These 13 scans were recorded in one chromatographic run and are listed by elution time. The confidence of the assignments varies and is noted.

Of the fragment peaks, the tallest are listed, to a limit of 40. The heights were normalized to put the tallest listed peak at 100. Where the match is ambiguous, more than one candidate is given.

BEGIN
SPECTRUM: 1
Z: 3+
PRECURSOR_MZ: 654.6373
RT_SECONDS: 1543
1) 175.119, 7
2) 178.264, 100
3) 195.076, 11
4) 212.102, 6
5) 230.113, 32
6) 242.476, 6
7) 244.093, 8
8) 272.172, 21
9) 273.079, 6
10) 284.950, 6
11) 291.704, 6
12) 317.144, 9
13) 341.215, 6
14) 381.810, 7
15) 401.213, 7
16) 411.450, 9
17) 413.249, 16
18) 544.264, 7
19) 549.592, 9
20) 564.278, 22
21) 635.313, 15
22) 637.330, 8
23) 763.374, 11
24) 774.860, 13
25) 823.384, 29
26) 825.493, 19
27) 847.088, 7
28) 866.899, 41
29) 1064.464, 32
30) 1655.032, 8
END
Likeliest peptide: unidentified
Neutral mass: 1960.890 Da

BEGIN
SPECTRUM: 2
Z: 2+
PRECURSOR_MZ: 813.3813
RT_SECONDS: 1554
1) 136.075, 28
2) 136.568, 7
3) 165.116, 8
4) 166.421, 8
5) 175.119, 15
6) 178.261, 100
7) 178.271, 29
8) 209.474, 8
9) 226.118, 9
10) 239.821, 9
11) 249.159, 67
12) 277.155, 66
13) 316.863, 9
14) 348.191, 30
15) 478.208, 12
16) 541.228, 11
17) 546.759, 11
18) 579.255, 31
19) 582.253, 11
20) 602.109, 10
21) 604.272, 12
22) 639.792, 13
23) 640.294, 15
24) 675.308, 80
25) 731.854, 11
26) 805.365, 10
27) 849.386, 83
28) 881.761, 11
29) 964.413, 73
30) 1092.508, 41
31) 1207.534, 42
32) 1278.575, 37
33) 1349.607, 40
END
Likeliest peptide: YLAADKDGNVTC[Carbamidomethyl]E[Methyl]R
Confidence: 90%
Not ruled out: n/a
Formula: C67H108N20O25S
Error: -2.1 ppm
Cleavages seen: 10 of 13
Protein: Fascin (FSCN1, A0A8I5NP93)
Protein positions: 69-82
Neutral mass: 1624.748 Da
Order not fixed by the main ion series: G8-V10, C12-E13
Fragment ions: {"y1": 175.119, "y3": 478.208, "y4": 579.255, "y7": 849.386, "y8": 964.413, "y9": 1092.508, "y9++": 546.759, "y10": 1207.534, "y10++": 604.272, "y11": 1278.575, "y11++": 639.792, "y12": 1349.607, "y12++": 675.308, "y13++": 731.854, "b2": 277.155, "b3": 348.191, "a2": 249.159, "immonium Y": 136.075, "y11++ M+1": 640.294}

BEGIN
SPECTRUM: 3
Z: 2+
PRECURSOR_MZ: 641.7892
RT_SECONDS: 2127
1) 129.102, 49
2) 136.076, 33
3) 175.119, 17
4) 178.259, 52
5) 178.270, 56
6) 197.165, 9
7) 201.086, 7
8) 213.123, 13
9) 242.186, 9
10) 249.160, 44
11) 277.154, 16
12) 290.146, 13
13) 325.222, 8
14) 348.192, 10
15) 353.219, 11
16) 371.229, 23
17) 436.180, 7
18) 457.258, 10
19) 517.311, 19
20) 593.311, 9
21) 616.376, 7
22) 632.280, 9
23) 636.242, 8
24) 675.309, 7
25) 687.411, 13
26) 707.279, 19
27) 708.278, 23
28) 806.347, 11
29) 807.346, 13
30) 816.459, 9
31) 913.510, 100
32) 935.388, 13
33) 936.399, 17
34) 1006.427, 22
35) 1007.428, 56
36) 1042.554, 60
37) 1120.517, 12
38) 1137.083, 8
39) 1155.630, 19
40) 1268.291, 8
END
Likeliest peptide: none found
Neutral mass: 1281.564 Da

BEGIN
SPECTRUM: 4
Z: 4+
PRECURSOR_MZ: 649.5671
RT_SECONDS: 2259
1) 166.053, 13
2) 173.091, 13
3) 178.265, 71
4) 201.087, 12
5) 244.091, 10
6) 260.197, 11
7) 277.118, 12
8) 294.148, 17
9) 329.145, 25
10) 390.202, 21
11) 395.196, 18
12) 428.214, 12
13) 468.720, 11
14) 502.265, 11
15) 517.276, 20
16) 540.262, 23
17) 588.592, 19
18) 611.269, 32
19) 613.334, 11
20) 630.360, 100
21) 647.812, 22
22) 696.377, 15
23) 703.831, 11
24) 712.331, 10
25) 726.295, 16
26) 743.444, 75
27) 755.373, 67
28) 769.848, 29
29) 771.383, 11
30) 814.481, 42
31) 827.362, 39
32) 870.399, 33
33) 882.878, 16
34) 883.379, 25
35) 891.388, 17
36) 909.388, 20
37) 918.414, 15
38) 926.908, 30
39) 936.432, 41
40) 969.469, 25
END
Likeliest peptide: KPYQLIAQDN[Deamidated]ETEKPIDSETKM[Oxidation]
Confidence: 98%
Not ruled out: n/a
Formula: C111H179N27O42S
Error: -1.1 ppm
Cleavages seen: 14 of 21
Protein: Amino acid transporter (SLC1A3, A0A2I3LY38)
Protein positions: 521-542
Neutral mass: 2594.239 Da
Order not fixed by the main ion series: K1-Q4, T12-K14, P15-I16, S18-E19
Fragment ions: {"y1": 166.053, "y2": 294.148, "y3": 395.196, "y5": 611.269, "y6": 726.295, "y8": 936.432, "y8++": 468.720, "y11++": 647.812, "y12++": 712.331, "y13++": 769.848, "y14++": 827.362, "y15++": 891.388, "y16++": 926.908, "b4": 517.276, "b5": 630.360, "b6": 743.444, "b7": 814.481, "y15-NH3++": 882.878, "b5-NH3": 613.334, "int(QD)": 244.091, "int(IAQD)": 428.214, "int(PYQL)": 502.265, "y15-NH3++ M+1": 883.379}

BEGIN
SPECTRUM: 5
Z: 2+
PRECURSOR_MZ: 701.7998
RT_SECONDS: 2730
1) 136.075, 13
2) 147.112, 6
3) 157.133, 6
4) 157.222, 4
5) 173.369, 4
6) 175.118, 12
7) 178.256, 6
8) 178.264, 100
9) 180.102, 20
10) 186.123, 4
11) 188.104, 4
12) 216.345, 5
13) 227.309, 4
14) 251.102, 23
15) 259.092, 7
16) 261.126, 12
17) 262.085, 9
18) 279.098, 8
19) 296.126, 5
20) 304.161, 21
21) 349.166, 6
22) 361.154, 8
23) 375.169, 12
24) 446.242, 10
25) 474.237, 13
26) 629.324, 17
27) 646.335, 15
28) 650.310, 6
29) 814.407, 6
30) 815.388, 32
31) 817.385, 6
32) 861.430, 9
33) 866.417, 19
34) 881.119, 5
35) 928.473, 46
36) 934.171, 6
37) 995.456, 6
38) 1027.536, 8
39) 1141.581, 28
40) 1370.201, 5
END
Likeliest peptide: DYEEYGPSIC[Propionamide]R
Confidence: 90%
Not ruled out: n/a
Formula: C60H87N15O22S
Error: -1.4 ppm
Cleavages seen: 6 of 10
Neutral mass: 1401.585 Da
Order not fixed by the main ion series: D1-Y2, Y5-G6, P7-I9
Fragment ions: {"y1": 175.118, "y2": 349.166, "y5": 646.335, "y7": 866.417, "y8": 995.456, "b2": 279.098, "a2": 251.102, "immonium Y": 136.075}

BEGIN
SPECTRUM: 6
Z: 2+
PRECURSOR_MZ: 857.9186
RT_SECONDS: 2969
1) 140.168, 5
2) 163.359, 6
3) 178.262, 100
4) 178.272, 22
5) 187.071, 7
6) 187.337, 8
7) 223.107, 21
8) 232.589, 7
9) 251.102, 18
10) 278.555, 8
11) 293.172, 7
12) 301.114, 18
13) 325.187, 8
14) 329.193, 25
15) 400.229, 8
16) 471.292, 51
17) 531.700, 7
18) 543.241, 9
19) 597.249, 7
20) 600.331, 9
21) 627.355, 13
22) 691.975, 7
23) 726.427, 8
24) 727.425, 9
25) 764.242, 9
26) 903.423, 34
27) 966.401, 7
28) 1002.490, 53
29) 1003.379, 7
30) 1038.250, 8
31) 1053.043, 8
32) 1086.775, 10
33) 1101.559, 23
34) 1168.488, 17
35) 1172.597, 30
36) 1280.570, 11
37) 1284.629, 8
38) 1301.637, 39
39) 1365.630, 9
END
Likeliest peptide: GENLEAVVC[Carbamidomethyl]E[Methyl]EPQVK
Confidence: 80%
Not ruled out: GENLEAVVC[Carbamidomethyl]EE[Methyl]PQVK 5%
Protein: CD99 antigen-like protein 2 (CD99L2, A0A8I5MV18)
Protein positions: 228-242
Neutral mass: 1713.823 Da
Fragment ions (first sequence): {"y4": 471.292, "y5": 600.331, "y7": 903.423, "y8": 1002.490, "y9": 1101.559, "y10": 1172.597, "y11": 1301.637, "b2": 187.071, "b3": 301.114, "b5": 543.241, "b6-NH3": 597.249, "int(PQV)": 325.187}

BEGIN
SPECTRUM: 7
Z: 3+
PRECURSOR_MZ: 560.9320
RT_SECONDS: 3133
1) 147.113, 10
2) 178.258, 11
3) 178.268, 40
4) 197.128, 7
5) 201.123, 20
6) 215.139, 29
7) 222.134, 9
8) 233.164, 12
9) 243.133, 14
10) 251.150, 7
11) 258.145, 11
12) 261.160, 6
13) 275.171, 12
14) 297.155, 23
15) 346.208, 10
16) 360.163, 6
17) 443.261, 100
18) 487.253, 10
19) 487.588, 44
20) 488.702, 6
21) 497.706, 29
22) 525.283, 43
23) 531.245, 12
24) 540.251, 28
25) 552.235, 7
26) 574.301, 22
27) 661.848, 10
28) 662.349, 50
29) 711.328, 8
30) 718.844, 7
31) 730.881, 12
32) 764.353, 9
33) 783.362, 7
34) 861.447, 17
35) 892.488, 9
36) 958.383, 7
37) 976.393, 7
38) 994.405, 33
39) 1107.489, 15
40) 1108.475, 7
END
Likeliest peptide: LEQGQAIDDLMPAQK, carrying an aluminium ion in place of three protons (+23.958 Da) at an undetermined site
Confidence: 90%
Not ruled out: n/a
Protein: Creatine kinase B-type (CKB, A0A096NJY5)
Protein positions: 379-393
Neutral mass: 1679.774 Da
Fragment ions: {"y1": 147.113, "y2": 275.171, "y3": 346.208, "y4": 443.261, "y4++": 222.134, "y5": 574.301, "b2": 243.133, "b9": 994.405, "b10": 1107.489, "y2-NH3": 258.145, "b9-H2O": 976.393, "a2": 215.139, "int(PAQ)": 297.155}

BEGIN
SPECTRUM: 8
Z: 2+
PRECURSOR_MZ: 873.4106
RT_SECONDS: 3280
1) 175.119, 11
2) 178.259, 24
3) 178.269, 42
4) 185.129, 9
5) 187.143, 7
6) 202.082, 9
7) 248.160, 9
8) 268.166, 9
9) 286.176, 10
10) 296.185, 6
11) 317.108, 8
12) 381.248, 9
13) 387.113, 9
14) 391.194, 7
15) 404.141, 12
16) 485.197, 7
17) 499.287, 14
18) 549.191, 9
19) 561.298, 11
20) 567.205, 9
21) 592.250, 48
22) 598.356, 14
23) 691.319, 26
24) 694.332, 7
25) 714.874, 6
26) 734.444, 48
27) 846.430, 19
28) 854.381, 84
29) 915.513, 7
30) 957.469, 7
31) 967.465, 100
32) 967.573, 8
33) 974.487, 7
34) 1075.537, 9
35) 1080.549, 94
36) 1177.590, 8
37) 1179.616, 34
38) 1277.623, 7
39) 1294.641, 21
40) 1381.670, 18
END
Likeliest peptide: YSNSDVIIYVGC[Carbamidomethyl]GE[Methyl]R
Confidence: 85%
Not ruled out: none of these 15%
Formula: C75H116N20O26S
Error: -1.4 ppm
Cleavages seen: 9 of 14
Protein: V-type proton ATPase catalytic subunit A (ATP6V1A, A0A096NZ40)
Protein positions: 266-280
Neutral mass: 1744.807 Da
Order not fixed by the main ion series: Y1-N3, G11-E14
Fragment ions: {"y1": 175.119, "y5": 592.250, "y6": 691.319, "y7": 854.381, "y8": 967.465, "y9": 1080.549, "y10": 1179.616, "y11": 1294.641, "y12": 1381.670, "b5": 567.205, "y11-NH3": 1277.623, "b5-H2O": 549.191, "int(SN)": 202.082, "int(NSD)": 317.108, "int(SNSD)": 404.141}

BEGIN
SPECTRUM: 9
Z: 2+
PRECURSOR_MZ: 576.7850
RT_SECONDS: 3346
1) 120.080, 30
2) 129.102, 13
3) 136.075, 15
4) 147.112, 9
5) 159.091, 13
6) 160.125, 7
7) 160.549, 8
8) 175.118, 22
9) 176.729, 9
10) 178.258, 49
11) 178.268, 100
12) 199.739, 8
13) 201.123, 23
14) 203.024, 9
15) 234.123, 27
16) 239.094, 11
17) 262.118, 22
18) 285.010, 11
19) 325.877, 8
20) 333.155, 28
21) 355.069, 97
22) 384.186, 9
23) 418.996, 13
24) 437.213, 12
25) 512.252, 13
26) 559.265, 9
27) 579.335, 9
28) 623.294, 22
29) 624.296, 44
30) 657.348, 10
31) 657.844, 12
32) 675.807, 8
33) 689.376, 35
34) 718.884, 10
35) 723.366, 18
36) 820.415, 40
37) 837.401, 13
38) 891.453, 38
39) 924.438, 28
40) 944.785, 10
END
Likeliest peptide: NFAMIGLGC[Propionamide]R
Confidence: 35%
Not ruled out: none of these 65%
Neutral mass: 1151.555 Da
Fragment ions: {"y1": 175.118, "y6": 689.376, "y7": 820.415, "y8": 891.453, "b2": 262.118, "b3": 333.155, "b5-H2O": 559.265, "a2": 234.123, "immonium F": 120.080}

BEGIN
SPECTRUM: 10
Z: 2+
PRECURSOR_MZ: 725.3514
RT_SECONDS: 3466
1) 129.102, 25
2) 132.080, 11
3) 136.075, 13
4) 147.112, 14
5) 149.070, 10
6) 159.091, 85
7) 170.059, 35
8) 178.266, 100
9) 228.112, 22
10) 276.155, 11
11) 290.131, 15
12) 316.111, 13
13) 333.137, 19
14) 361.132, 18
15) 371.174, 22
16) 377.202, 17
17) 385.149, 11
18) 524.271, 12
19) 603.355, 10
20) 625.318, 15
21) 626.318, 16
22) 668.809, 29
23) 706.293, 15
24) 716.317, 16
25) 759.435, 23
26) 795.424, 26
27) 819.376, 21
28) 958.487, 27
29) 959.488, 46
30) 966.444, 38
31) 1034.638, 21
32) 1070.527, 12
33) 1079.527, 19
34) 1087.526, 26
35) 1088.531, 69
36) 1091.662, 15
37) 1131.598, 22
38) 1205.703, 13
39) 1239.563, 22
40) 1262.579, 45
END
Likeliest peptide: LPC[Carbamidomethyl]IFIC[Carbamidomethyl]E[Methyl]NNR
Confidence: 80%
Not ruled out: LPC[Carbamidomethyl]IFIC[Carbamidomethyl]ENNR[Methyl] 5%; none of these 15%
Protein: Pyruvate dehydrogenase E1 component subunit alpha (PDHA1, A0A2I3N475)
Protein positions: 252-262
Neutral mass: 1448.688 Da
Fragment ions (first sequence): {"y5": 706.293, "y6": 819.376, "y7": 966.444, "y8": 1079.527, "y9": 1239.563, "y10++": 668.809, "b3": 371.174}

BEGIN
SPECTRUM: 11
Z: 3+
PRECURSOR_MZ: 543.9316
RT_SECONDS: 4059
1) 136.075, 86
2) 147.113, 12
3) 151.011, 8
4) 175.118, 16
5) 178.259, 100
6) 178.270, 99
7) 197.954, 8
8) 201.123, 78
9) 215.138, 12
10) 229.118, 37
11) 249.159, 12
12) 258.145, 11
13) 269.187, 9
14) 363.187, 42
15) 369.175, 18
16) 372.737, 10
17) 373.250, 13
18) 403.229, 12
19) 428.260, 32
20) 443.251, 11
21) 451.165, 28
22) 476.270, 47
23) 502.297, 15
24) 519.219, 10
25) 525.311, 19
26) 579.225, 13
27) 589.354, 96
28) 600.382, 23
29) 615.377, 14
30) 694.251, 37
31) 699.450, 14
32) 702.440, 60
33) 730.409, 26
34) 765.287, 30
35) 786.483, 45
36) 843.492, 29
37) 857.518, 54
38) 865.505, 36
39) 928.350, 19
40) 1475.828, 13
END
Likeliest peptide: C[Carbamidomethyl]E[Methyl]FQDAYILLSEK
Confidence: 90%
Not ruled out: n/a
Formula: C73H112N16O24S
Error: -1.6 ppm
Cleavages seen: 9 of 12
Protein: 60 kDa heat shock protein, mitochondrial (A0A2I3MCE5)
Protein positions: 237-249
Neutral mass: 1628.773 Da
Order not fixed by the main ion series: C1-F3, S11-E12
Fragment ions: {"y1": 147.113, "y3": 363.187, "y4": 476.270, "y5": 589.354, "y6": 702.440, "y7": 865.505, "b3": 451.165, "b4": 579.225, "b5": 694.251, "b6": 765.287, "b7": 928.350, "y2-H2O": 258.145, "int(LS)": 201.123, "int(LLSE)": 443.251, "immonium Y": 136.075}

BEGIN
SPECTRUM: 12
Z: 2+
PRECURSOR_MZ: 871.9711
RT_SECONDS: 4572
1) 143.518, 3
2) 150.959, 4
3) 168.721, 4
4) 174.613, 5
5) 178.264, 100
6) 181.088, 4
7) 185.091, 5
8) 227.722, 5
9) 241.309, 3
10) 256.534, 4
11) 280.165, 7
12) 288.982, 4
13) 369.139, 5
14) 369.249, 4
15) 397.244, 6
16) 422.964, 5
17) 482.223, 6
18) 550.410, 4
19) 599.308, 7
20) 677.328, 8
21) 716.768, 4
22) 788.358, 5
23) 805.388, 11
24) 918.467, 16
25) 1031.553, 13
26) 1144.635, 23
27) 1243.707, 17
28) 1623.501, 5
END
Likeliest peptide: no reliable match
Neutral mass: 1741.928 Da

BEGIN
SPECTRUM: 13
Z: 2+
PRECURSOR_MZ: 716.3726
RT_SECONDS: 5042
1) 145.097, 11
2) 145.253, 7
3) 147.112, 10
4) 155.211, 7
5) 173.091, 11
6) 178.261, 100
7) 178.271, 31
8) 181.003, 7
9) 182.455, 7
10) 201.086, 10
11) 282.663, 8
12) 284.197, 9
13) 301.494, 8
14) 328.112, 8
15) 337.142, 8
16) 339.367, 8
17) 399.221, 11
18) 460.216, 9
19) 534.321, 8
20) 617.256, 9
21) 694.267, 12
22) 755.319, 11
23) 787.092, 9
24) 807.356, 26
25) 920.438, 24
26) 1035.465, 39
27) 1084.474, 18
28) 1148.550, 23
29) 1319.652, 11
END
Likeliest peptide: unknown
Neutral mass: 1430.731 Da

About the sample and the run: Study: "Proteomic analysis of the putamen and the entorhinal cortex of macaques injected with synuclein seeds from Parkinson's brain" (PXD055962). Digestion enzyme: trypsin. Peptides were fragmented with HCD and the spectra were recorded on Orbitrap Fusion Lumos.